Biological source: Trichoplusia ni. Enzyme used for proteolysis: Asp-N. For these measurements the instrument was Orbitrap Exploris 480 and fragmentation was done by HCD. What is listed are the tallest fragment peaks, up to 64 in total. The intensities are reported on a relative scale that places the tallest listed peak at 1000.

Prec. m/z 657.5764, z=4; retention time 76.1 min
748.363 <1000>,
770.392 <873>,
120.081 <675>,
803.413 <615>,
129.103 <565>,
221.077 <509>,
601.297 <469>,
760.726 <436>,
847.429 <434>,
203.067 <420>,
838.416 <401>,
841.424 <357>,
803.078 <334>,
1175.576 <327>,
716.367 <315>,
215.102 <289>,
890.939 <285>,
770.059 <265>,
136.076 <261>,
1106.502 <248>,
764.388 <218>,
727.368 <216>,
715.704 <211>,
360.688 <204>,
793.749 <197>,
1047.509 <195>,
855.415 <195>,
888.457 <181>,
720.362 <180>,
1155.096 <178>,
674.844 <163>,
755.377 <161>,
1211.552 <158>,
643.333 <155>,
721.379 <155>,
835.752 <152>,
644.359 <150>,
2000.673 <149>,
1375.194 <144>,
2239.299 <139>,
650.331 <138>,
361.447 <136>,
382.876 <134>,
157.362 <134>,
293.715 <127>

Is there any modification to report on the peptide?
No, nothing to report.

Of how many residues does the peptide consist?
22 residues.

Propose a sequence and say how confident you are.
DLRSEFVAEQLKNHTRYGYVDS, probability 99%

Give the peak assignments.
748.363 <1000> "b6+",
770.392 <873> "unknown",
120.081 <675> "imm. F",
803.413 <615> "b20+++ isotope",
129.103 <565> "unknown",
221.077 <509> "y2+",
601.297 <469> "b5+",
760.726 <436> "unknown",
847.429 <434> "b7+",
203.067 <420> "y2-H2O+",
838.416 <401> "unknown",
841.424 <357> "b21+++",
803.078 <334> "b20+++",
1175.576 <327> "b10+",
716.367 <315> "unknown",
215.102 <289> "internal VD",
890.939 <285> "y15++",
770.059 <265> "b19+++",
136.076 <261> "imm. Y",
1106.502 <248> "unknown",
764.388 <218> "unknown",
727.368 <216> "unknown",
715.704 <211> "b18+++",
360.688 <204> "unknown",
793.749 <197> "unknown",
1047.509 <195> "b9+",
855.415 <195> "y14++",
888.457 <181> "unknown",
720.362 <180> "unknown",
1155.096 <178> "unknown",
674.844 <163> "unknown",
755.377 <161> "unknown",
1211.552 <158> "y10+",
643.333 <155> "unknown",
721.379 <155> "unknown",
835.752 <152> "unknown",
644.359 <150> "unknown",
2000.673 <149> "unknown",
1375.194 <144> "unknown",
2239.299 <139> "unknown",
650.331 <138> "unknown",
361.447 <136> "unknown",
382.876 <134> "unknown",
157.362 <134> "unknown",
293.715 <127> "unknown"